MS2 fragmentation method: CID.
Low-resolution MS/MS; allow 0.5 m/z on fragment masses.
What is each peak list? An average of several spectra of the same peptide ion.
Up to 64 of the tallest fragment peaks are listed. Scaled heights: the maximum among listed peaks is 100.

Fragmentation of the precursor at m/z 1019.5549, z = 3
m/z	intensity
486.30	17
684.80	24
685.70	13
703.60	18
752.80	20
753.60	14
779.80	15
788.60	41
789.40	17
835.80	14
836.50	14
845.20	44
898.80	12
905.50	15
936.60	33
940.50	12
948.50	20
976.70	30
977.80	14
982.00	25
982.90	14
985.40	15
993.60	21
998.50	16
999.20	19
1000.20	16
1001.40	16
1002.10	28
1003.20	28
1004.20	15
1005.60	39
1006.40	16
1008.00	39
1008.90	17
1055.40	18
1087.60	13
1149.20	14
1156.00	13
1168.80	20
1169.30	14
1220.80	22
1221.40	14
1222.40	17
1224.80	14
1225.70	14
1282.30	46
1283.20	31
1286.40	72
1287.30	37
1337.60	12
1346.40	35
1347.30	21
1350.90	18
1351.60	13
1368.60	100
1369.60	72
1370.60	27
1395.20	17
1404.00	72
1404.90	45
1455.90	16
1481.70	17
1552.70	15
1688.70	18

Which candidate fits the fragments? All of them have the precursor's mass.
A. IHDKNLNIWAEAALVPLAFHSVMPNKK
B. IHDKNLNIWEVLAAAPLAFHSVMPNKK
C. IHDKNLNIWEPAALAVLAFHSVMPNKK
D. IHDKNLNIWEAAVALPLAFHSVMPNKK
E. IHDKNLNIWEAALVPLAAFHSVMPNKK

Which one? D, IHDKNLNIWEAAVALPLAFHSVMPNKK.

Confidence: confident, 99%
Peak labels: y12 1368.60 | b23++ 1286.40 | y25++ 1404.00 | y12 isotope 1369.60 | y23++ 1282.30 | b15++ 845.20 | b14++ 788.60 | y24++ 1346.40 | y25+++ 936.60 | b18-H2O++ 976.70 | y26+++ 982.00 | b22++ 1220.80 | y21++ 1168.80 | b13++ 752.80 | b8 948.50 | y19++ 1055.40 | b12++ 703.60 | y13 1481.70 | y4 486.30 | b26++ 1455.90 | y14 1552.70 | b18++ 985.40 | y9 1087.60 | y8 940.50